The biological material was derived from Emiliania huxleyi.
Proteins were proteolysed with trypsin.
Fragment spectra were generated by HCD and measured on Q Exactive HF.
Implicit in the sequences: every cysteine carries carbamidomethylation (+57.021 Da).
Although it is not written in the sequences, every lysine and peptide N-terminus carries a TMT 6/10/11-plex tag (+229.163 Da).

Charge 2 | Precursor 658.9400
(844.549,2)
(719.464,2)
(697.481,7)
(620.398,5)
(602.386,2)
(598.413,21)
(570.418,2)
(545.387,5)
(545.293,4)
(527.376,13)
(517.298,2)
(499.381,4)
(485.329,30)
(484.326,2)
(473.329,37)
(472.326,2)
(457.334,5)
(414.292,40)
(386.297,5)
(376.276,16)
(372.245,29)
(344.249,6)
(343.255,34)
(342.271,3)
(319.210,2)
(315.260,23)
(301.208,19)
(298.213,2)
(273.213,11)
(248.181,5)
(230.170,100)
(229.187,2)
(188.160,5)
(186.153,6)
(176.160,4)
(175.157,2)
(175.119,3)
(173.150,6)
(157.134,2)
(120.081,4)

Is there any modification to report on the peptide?
The answer is no.

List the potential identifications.
AALIVFPK
Certainty: 99%
Other possibilities: none

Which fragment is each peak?
376.276 y1, 473.329 y2, 620.398 y3, 719.464 y4, 301.208 b1, 372.245 b2, 485.329 b3, 598.413 b4, 697.481 b5, 844.549 b6, 602.386 y3-18, 273.213 a1, 344.249 a2, 457.334 a3, 570.418 a4, 298.213 int ALI, 120.081 imm F, 230.170 intact tag

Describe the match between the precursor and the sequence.
theoretical_mz=658.9389; error=+1.6 ppm.

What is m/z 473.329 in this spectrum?
m/z 473.329: y2, the last 2 residues (PK), charge 1+.

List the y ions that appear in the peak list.
y1, y2, y3 and y4.